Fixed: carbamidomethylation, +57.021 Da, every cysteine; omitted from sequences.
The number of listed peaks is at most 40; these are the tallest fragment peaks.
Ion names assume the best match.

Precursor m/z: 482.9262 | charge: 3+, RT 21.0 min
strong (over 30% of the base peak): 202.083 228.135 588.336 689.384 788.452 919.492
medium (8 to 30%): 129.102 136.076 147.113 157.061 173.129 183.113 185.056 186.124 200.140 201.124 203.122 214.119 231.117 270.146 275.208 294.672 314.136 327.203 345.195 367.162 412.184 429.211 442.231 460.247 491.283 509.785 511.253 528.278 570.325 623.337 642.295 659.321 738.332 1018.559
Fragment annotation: {"y1 +K": 147.11, "y2 +K": 275.21, "y4 +TD": 491.28, "y5 +P": 588.34, "y5++": 294.67, "y6 +T": 689.38, "y6++": 345.20, "y7 +V": 788.45, "y8 +M": 919.49, "y8++": 460.25, "y9 +V": 1018.56, "y9++": 509.79, "b2 +SN": 202.08, "b4 +LN": 429.21, "b5 +V": 528.28, "b6 +M": 659.32, "y1-H2O": 129.10, "y5-H2O": 570.33, "b2-NH3": 185.06, "b4-NH3": 412.18, "b5-NH3": 511.25, "b6-NH3": 642.30, "int. VT-CO": 173.13, "int. VT-H2O": 183.11, "int. NV-CO": 186.12, "int. NL-CO": 200.14, "int. VT": 201.12, "int. VM-CO": 203.12, "int. NV": 214.12, "int. NL": 228.14, "int. VM": 231.12, "int. PTD": 314.14, "int. LNV": 327.20, "int. PTDK": 442.23}
Possible sequences:
- SNLNVMVTPTDKK, high
Modified residues: none
Chemical formula: C61H107N17O21S
Theoretical neutral mass: 1445.7548 Da
Mass error: +1.4 ppm
Matched intensity: 90%
Bond coverage: 9 of 12
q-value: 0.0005
Protein: Oxygen-evolving enhancer protein 2-1, chloroplastic (PSBP1, Q42029)
Location: 134-146
Precursor neutral mass: 1445.757 Da
Residues whose order the peaks leave open: S1-N2, L3-N4, T10-D11

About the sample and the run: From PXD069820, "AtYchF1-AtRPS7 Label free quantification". The analysed material came from Arabidopsis thaliana. Experimental condition: material: whole seedlings; time: 11 days old. The protease here was trypsin. Acquired on Orbitrap Fusion Lumos with HCD.